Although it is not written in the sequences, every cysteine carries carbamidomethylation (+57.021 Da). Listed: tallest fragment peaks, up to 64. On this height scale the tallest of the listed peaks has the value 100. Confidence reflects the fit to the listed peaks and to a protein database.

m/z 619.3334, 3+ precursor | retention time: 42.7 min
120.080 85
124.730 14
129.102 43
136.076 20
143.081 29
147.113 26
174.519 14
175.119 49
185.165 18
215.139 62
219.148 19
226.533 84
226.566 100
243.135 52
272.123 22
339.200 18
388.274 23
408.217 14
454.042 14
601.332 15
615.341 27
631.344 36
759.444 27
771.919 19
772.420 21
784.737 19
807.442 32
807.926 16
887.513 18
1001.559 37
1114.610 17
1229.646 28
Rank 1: IEAAELDINQKTQNLR 0.99
PTMs: none
Calculated mass: 1854.9799 Da
Precursor error: -0.8 ppm
Matched intensity: 42%
Backbone bonds with an ion: 8 of 15
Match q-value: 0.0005
Measured neutral mass: 1854.978 Da
Labelled peaks:
175.119 → y(1)
631.344 → y(5)
759.444 → y(6)
887.513 → y(7)
1001.559 → y(8)
1229.646 → y(10)
615.341 → y(10) 2+
771.919 → y(13) 2+
807.442 → y(14) 2+
243.135 → b(2)
215.139 → a(2)
272.123 → int. EAA
772.420 → y(13) 2+ iso1

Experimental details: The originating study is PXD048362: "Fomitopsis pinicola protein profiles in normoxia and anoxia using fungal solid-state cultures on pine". The specimen is from Fomitopsis pinicola. Proteins were cut into peptides with trypsin. The measurements were made on Orbitrap Exploris 480.